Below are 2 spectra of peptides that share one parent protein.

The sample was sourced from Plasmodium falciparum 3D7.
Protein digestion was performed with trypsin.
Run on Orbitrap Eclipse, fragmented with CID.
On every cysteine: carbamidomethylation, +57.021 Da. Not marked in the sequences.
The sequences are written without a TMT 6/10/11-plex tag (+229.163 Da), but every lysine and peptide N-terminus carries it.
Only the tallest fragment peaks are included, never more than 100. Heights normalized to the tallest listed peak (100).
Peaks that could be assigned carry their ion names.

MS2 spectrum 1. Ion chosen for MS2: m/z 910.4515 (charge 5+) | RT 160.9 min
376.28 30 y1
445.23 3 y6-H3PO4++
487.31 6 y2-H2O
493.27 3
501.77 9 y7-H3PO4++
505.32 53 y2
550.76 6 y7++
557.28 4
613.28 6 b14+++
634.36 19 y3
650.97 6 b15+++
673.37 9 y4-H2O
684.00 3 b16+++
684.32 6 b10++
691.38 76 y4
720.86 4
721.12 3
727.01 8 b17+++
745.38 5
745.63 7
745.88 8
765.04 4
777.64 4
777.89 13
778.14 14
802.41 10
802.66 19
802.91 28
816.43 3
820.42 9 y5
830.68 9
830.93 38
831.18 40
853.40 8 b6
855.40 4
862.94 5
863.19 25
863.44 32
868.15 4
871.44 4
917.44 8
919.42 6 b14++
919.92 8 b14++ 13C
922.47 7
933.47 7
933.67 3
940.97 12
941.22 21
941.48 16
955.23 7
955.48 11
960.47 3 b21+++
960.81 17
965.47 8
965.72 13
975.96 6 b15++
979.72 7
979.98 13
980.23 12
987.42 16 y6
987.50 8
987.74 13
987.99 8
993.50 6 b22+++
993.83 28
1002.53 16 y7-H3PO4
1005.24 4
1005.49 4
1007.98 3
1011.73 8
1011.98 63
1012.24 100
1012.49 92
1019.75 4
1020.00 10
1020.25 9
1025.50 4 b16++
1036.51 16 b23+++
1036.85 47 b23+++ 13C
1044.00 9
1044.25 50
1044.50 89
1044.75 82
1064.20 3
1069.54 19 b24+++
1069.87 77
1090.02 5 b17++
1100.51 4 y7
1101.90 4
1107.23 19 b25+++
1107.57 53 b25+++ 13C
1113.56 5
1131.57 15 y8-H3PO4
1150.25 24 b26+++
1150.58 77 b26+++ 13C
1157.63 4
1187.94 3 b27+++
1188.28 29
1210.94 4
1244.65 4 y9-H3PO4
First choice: GQGHEDERNDNNIEIVEIKDDVEVIEIS[Phospho]EGEEK (99%)

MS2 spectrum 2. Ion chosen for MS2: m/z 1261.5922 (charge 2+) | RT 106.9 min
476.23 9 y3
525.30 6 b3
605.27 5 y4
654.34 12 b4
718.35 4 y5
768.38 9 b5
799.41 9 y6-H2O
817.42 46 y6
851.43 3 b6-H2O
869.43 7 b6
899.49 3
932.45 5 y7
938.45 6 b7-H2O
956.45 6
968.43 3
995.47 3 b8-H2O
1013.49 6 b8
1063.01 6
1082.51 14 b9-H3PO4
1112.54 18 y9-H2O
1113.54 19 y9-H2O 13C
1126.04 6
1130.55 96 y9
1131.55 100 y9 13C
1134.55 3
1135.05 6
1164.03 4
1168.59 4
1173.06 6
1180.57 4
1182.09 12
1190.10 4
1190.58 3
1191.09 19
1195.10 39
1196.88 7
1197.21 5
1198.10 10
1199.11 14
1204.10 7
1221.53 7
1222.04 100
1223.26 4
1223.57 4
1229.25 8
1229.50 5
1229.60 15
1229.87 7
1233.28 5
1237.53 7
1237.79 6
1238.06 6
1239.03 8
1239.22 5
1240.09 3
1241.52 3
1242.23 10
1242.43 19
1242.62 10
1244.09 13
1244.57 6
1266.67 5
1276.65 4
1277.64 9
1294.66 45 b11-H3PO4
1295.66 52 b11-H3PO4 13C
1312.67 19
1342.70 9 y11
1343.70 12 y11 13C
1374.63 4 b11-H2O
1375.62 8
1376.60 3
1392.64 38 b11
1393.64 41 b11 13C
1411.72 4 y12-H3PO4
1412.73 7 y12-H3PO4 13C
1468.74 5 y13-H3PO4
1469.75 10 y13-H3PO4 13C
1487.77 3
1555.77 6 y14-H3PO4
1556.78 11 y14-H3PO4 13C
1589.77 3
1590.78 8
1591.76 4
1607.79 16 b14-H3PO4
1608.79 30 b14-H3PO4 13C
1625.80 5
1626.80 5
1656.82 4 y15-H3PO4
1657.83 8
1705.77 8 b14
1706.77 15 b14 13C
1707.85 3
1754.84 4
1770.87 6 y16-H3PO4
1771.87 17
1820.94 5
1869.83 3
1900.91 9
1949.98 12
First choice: ASHENTSGS[Phospho]LVPTDVLEWDR (99%)

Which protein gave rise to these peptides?
histone acetyltransferase (PF3D7_0416400, C0H4A7).

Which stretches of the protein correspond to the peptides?
ASHENTSGSLVPTDVLEWDR (249-268), GQGHEDERNDNNIEIVEIKDDVEVIEISEGEEK (824-856).

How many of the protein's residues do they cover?
In residues: 53 of 1259, or 4%.